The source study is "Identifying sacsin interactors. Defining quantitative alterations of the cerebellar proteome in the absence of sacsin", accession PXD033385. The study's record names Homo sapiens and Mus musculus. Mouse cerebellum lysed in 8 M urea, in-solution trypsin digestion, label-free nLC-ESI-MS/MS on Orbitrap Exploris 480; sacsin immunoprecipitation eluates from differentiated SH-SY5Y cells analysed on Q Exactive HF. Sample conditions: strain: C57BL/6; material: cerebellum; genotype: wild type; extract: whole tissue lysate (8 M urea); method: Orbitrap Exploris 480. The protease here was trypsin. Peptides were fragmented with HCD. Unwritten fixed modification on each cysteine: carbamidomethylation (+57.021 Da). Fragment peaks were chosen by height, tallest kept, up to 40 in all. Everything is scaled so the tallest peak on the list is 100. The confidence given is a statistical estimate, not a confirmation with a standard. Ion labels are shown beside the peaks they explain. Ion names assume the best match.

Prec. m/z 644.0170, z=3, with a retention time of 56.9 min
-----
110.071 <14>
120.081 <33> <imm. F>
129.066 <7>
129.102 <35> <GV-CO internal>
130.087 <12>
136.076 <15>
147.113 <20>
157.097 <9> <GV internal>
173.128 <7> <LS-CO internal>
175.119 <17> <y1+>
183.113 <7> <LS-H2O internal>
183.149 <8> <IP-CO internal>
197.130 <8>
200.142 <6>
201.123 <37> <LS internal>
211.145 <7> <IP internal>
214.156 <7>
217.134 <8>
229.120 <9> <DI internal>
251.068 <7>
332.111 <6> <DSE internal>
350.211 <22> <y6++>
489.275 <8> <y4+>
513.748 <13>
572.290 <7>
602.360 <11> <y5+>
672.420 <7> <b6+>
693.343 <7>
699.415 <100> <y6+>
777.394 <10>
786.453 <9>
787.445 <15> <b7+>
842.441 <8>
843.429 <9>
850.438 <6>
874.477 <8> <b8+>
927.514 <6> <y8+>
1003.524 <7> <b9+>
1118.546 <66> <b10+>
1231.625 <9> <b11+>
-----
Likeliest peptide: FIRGVVDSEDIPLNLSR (0.50); FIRGVVDSEDLPLNISR (0.50)
These differ only by I and L, which have the same mass.
Neutral mass: 1929.029 Da